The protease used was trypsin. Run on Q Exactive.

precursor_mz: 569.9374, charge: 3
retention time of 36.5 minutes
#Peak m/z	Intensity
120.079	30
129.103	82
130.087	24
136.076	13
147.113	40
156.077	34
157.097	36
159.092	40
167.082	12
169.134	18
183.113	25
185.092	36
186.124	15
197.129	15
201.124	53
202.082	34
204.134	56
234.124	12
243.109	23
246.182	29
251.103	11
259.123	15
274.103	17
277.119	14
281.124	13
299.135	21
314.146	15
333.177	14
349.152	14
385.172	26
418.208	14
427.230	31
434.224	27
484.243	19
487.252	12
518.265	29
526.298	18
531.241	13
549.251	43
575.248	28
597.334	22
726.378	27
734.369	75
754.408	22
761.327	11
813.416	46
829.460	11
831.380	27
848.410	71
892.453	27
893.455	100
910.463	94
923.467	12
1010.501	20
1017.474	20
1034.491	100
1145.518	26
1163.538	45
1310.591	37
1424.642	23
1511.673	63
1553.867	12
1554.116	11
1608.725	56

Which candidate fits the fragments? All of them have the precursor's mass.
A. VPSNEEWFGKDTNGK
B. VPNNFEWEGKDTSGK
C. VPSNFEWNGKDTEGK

Choice C, VPSNFEWNGKDTEGK. The number of matched b and y ions is 7 for A, 5 for B and 14 for C.

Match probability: 99%
Ions assigned:
| m/z | ion |
|---|---|
| 1034.491 | y9 |
| 129.103 | y1-H2O |
| 734.369 | y7 |
| 848.410 | y8 |
| 1511.673 | y13 |
| 1608.725 | y14 |
| 204.134 | y2 |
| 1163.538 | y10 |
| 549.251 | y5 |
| 159.092 | immonium W |
| 147.113 | y1 |
| 1310.591 | y11 |
| 185.092 | internal-PS |
| 157.097 | internal-PS-CO |
| 202.082 | internal-SN |
| 120.079 | immonium F |
| 575.248 | internal-PSNFE |
| 434.224 | y4 |
| 831.380 | y8-NH3 |
| 1145.518 | y10-H2O |
| 130.087 | y1-NH3 |
| 1424.642 | y12 |
| 299.135 | internal-PSN |
| 169.134 | a2 |
| 197.129 | b2 |
| 186.124 | y2-H2O |
| 277.119 | internal-FE |
| 333.177 | y3 |
| 349.152 | internal-SNF |
| 531.241 | y5-H2O |
| 281.124 | internal-PSN-H2O |
| 167.082 | internal-PS-H2O |
| 761.327 | internal-PSNFEW |